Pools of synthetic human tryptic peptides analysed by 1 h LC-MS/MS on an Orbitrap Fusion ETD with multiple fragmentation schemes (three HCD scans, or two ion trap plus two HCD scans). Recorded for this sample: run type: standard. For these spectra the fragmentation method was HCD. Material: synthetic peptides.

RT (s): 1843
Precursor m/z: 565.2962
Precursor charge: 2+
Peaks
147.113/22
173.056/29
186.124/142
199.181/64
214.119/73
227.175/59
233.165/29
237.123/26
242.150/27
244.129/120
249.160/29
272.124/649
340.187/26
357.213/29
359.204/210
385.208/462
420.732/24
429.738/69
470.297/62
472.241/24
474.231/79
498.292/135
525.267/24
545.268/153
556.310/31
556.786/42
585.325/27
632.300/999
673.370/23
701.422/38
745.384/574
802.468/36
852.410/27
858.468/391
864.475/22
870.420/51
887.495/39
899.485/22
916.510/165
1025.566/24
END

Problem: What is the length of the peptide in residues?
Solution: Peptide length = 11 residues.

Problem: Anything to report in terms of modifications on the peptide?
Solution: None.

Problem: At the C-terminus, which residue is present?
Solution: Arginine, written R.

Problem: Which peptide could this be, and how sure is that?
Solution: DGVLISADPSR (confidence 0.99)

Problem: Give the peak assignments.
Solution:
m/z 359.20: y3
m/z 474.23: y4
m/z 545.27: y5
m/z 632.30: y6
m/z 745.38: y7
m/z 858.47: y8
m/z 429.74: y8++
m/z 173.06: b2
m/z 272.12: b3
m/z 385.21: b4
m/z 498.29: b5
m/z 585.33: b6
m/z 420.73: y8-H2O++
m/z 244.13: a3
m/z 357.21: a4
m/z 470.30: a5
m/z 556.79: precursor-NH3++
m/z 199.18: internal-LI-CO
m/z 227.18: internal-LI

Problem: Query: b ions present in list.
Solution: b2, b3, b4, b5 and b6.

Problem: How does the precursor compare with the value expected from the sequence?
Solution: The error is +0.3 ppm relative to the theoretical m/z of 565.2960.